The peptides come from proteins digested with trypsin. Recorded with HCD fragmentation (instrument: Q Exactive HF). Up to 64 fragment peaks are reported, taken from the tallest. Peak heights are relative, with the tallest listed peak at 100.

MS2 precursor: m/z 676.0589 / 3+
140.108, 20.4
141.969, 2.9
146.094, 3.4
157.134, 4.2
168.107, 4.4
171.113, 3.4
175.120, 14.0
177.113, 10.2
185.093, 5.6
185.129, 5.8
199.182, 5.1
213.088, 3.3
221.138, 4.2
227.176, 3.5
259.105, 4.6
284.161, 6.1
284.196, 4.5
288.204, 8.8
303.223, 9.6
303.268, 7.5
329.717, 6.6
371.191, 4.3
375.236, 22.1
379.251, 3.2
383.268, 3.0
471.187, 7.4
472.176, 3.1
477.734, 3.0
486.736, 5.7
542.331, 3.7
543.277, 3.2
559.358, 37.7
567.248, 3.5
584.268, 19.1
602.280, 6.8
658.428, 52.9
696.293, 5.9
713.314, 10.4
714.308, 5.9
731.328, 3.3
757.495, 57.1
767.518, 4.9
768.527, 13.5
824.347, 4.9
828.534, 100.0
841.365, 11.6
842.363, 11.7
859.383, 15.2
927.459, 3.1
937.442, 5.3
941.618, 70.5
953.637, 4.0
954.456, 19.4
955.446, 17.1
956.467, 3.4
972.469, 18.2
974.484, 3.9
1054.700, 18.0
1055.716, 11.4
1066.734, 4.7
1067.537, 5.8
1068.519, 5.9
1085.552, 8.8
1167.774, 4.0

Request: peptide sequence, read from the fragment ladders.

The neutral mass is 2025.155 Da for the 3+ precursor at m/z 676.0589.

From the C-terminus, the y series, with water plus one proton (19.018) as its origin:
y1 175.120: +156.102 = R
y2 288.204: +113.084 = L/I
y3 375.236: +87.032 = S
y(n) 559.358: +184.122 = a gap consistent with A + L/I
y(n) 658.428: +99.070 = V
y(n) 757.495: +99.067 = V
y(n) 828.534: +71.039 = A
y(n) 941.618: +113.084 = L/I
y(n) 1054.700: +113.082 = L/I
Spacing between the final y ion and MH+: 971.46 = an unread stretch

b ions read from the N-terminal end; the starting point is a proton (1.007):
b(n) 602.280: +601.273 = an unread stretch
b(n) 731.328: +129.048 = E
b(n) 859.383: +128.055 = Q
b(n) 972.469: +113.086 = L/I
b(n) 1085.552: +113.083 = L/I

The steps fix (601.273 Da)EQLLLAVV(184.122 Da)SLR, where a mass stands for residues that they leave open. L = Leu or Ile.

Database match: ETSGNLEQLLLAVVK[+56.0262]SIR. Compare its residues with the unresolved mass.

ETSGNL accounts for the 601.273 gap (calc. 601.271).
K[+56.0262] accounts for the 184.122 gap (calc. 184.121).
Total: 2025.147 Da calculated, 2025.155 Da from the precursor.

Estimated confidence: high
Annotation:
157.134  internal-LA-CO
171.113  internal-AV
175.120  y1
185.129  internal-LA
199.182  internal-LL-CO
213.088  b2-H2O
227.176  internal-LL
259.105  internal-SGN
284.196  internal-VK[+56.0262]
288.204  y2
329.717  y5 2+
371.191  internal-LEQ
375.236  y3
379.251  y6 2+
383.268  internal-VVK[+56.0262]
471.187  b5-H2O
542.331  y4-NH3
559.358  y4
584.268  b6-H2O
602.280  b6
658.428  y5
713.314  b7-H2O
731.328  b7
757.495  y6
828.534  y7
841.365  b8-H2O
842.363  b8-NH3
859.383  b8
941.618  y8
954.456  b9-H2O
955.446  b9-NH3
972.469  b9
1054.700  y9
1067.537  b10-H2O
1068.519  b10-NH3
1085.552  b10